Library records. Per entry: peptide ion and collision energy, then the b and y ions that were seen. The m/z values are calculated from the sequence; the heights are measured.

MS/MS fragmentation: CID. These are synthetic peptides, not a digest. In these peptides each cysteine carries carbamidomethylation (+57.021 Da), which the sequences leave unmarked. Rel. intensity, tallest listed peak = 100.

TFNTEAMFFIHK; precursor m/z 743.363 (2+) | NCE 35
249.123 9 b2
284.172 11 y2
363.166 5 b3
397.256 11 y3
447.239 2 y7++
464.214 6 b4
544.324 38 y4
562.284 5 y9++
593.257 9 b5
619.305 86 y10++
664.294 6 b6
670.311 1 b11++
691.393 47 y5
692.840 16 y11++
795.334 4 b7
822.433 52 y6
893.470 100 y7
942.403 6 b8
1022.513 48 y8
1089.471 7 b9
1123.560 38 y9
1202.555 9 b10
1237.603 46 y10
1339.614 23 b11
1384.672 1 y11

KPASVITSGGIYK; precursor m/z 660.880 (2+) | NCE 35
226.155 10 b2
297.192 4 b3
298.692 1 b6++
310.176 22 y2
312.671 1 y6++
349.216 1 b7++
363.195 1 y7++
384.224 5 b4
392.732 1 b8++
419.737 1 y8++
421.243 1 b9++
423.260 2 y3
449.753 1 b10++
469.271 1 y9++
480.282 4 y4
483.293 24 b5
506.295 1 b11++
512.787 1 y10++
537.303 12 y5
548.306 1 y11++
596.832 89 y12++
624.335 21 y6
697.424 9 b7
725.383 62 y7
784.456 6 b8
838.467 89 y8
841.478 3 b9
898.499 11 b10
937.535 30 y9
1011.583 50 b11
1024.567 94 y10
1095.604 68 y11
1174.647 32 b12
1192.657 100 y12

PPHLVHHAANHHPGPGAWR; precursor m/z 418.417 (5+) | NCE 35
175.119 4 y1
181.103 1 y2++
195.113 2 b2
216.621 4 y3++
223.132 1 b4++
227.799 1 b6+++
245.132 1 y4++
272.666 3 b5++
273.486 3 b7+++
293.658 43 y5++
297.165 6 b8+++
320.844 6 b9+++
322.169 3 y6++
332.172 2 b3
338.839 2 y9+++
341.195 10 b6++
361.198 25 y2
370.696 100 y7++
376.853 34 y10+++
400.532 11 y11+++
404.544 8 b11+++
409.725 34 b7++
432.235 9 y3
439.225 3 y8++
445.243 8 b8++
445.256 8 b4
450.231 33 b12+++
469.897 9 y13+++
480.762 4 b9++
482.581 5 b13+++
489.257 22 y4
507.754 3 y9++
515.584 14 y14+++
537.783 3 b10++
544.324 3 b5
548.607 6 y15+++
552.947 45 b16+++
564.776 5 y10++
576.626 7 b17+++
586.301 18 y16+++
586.310 18 y5
600.294 5 y11++
606.313 49 b11++
635.813 1 y12++
643.331 4 y6
664.338 1 y18+++
674.842 5 b12++
681.383 3 b6
704.343 1 y13++
723.369 1 b13++
740.384 4 y7
751.879 1 b14++
772.872 1 y14++
818.442 1 b7
828.916 1 b16++
864.435 1 b17++
877.443 1 y8
889.479 1 b8
960.516 1 b9
996.004 1 y18++
1074.559 1 b10

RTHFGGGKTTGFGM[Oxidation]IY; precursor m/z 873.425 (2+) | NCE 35
258.156 1 b2
295.165 1 y2
395.215 3 b3
421.225 1 b8++
442.201 1 y3
499.222 1 y4
517.255 1 y9++
522.273 1 b10++
542.283 5 b4
550.783 1 b11++
574.276 1 y11++
599.305 2 b5
624.318 3 b12++
646.291 1 y5
652.828 2 b13++
656.326 2 b6
676.321 1 y13++
703.312 2 y6
713.348 3 b7
726.346 12 b14++
744.851 1 y14++
782.888 23 b15++
795.375 1 y15++
804.360 2 y7
841.443 100 b8
905.407 2 y8
942.490 2 b9
1033.502 1 y9
1043.538 3 b10
1090.524 1 y10
1100.560 2 b11
1147.545 1 y11
1204.567 3 y12
1247.628 5 b12
1304.649 2 b13
1351.635 1 y13
1451.685 1 b14
1488.694 1 y14
1564.769 1 b15
1589.742 1 y15

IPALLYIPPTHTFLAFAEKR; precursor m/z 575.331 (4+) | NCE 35
175.119 1 y1
211.144 1 b2
241.138 1 y6+++
252.150 1 y4++
278.833 1 y7+++
282.181 4 b3
303.214 2 y2
325.685 1 y5++
361.203 1 y6++
361.538 1 y9+++
395.265 4 b4
407.224 1 y10+++
417.745 1 y7++
432.257 1 y3
473.258 2 y12+++
491.279 2 y8++
503.294 3 y4
505.609 100 y13+++
508.349 5 b5
541.803 3 y9++
543.303 12 y14+++
597.658 1 y15+++
608.858 1 b11++
610.333 2 y10++
635.352 5 y16+++
650.362 1 y5
660.857 3 y11++
671.413 20 b6
696.726 1 y18+++
709.383 24 y12++
721.399 2 y6
729.077 8 y19+++
732.916 1 b13++
757.909 83 y13++
784.497 13 b7
789.458 1 b14++
814.451 7 y14++
824.977 1 b15++
834.483 1 y7
881.549 1 b8
895.983 6 y15++
898.511 1 b16++
952.525 2 y16++
978.602 1 b9
981.552 1 y8
1044.586 1 y18++
1079.650 1 b10
1082.599 1 y9
1464.825 1 b13

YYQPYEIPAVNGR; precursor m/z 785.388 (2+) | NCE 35
232.140 1 y2
327.134 6 b2
346.183 4 y3
428.238 1 y8++
445.252 1 y4
455.193 19 b3
509.769 1 y9++
516.289 1 y5
552.245 1 b4
558.296 3 y10++
613.342 63 y6
622.325 19 y11++
703.857 1 y12++
715.309 3 b5
726.426 12 y7
844.351 10 b6
855.468 5 y8
957.435 26 b7
1018.532 2 y9
1054.488 1 b8
1115.584 100 y10
1125.525 1 b9
1224.594 4 b10
1243.643 2 y11
1338.636 1 b11
1395.658 1 b12
1406.706 1 y12

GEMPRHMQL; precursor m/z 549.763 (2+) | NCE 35
187.071 3 b2
260.160 6 y2
286.136 1 b5++
318.112 1 b3
342.684 1 y5++
354.666 3 b6++
391.201 22 y3
391.211 22 y6++
415.165 1 b4
420.186 5 b7++
456.731 46 y7++
484.215 100 b8++
521.252 7 y8++
528.260 4 y4
571.266 2 b5
684.361 1 y5
708.325 11 b6
781.414 22 y6
839.365 17 b7
912.454 2 y7
967.424 1 b8

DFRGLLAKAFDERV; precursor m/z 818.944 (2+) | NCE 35
263.103 1 b2
274.187 2 y2
387.219 1 b7++
403.230 24 y3
419.204 1 b3
451.266 1 b8++
468.251 1 y8++
476.225 1 b4
518.257 1 y4
560.319 1 b10++
581.335 1 y10++
589.309 1 b5
609.846 1 y11++
665.325 1 y5
682.354 1 b12++
702.393 5 b6
736.362 1 y6
760.404 7 b13++
761.430 100 y13++
773.430 2 b7
864.457 1 y7
901.525 1 b8
935.495 1 y8
972.562 1 b9
1048.579 1 y9
1119.631 10 b10
1161.663 1 y10
1218.684 4 y11
1234.658 30 b11
1363.700 2 b12

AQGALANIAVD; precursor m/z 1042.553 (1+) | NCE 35
304.150 1 y3
328.162 1 b4
417.234 1 y4
441.246 3 b5
512.283 5 b6
531.277 2 y5
602.314 3 y6
626.326 6 b7
715.398 3 y7
739.410 51 b8
786.436 1 y8
810.447 35 b9
843.457 5 y9
909.515 100 b10
971.516 1 y10

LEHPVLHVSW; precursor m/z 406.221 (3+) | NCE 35
205.097 47 y1
239.126 1 b4++
243.134 6 b2
288.661 4 b5++
292.129 29 y2
345.203 1 b6++
370.708 2 y6++
380.193 30 b3
391.198 43 y3
413.732 32 b7++
419.235 33 y7++
463.266 36 b8++
477.246 1 b4
487.764 16 y8++
506.782 100 b9++
528.257 1 y4
552.285 43 y9++
576.314 1 b5
641.341 6 y5
689.398 3 b6
740.409 1 y6
826.457 3 b7
837.462 5 y7
925.525 1 b8
974.521 1 y8

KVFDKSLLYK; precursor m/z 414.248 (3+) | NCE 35
147.113 7 y1
188.123 1 b3++
212.134 1 y3++
228.171 3 b2
268.676 2 y4++
310.176 13 y2
312.192 13 y5++
353.200 3 b6++
375.239 3 b3
376.239 31 y6++
409.742 2 b7++
423.260 29 y3
433.753 2 y7++
466.284 4 b8++
490.266 17 b4
507.287 39 y8++
536.344 17 y4
547.816 10 b9++
556.821 100 y9++
618.361 16 b5
623.376 21 y5
705.393 1 b6
751.471 1 y6
818.477 1 b7
866.498 2 y7
931.561 1 b8
1013.567 1 y8

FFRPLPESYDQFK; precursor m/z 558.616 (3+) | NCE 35
226.126 1 b3++
269.137 1 y4++
274.653 1 b4++
294.181 2 y2
295.144 5 b2
331.195 12 b5++
350.669 4 y5++
379.721 28 b6++
394.185 19 y6++
422.240 5 y3
444.242 52 b7++
451.245 12 b3
458.706 1 y7++
487.758 31 b8++
507.232 100 y8++
537.267 27 y4
548.298 5 b4
569.290 7 b9++
612.301 11 y10++
626.803 6 b10++
661.382 100 b5
690.833 35 b11++
700.330 27 y5
758.435 1 b6
764.367 16 b12++
787.362 59 y6
887.477 14 b7
916.405 13 y7
974.509 4 b8
1013.457 6 y8
1126.542 1 y9
1137.573 1 b9
1223.594 1 y10
1380.658 1 b11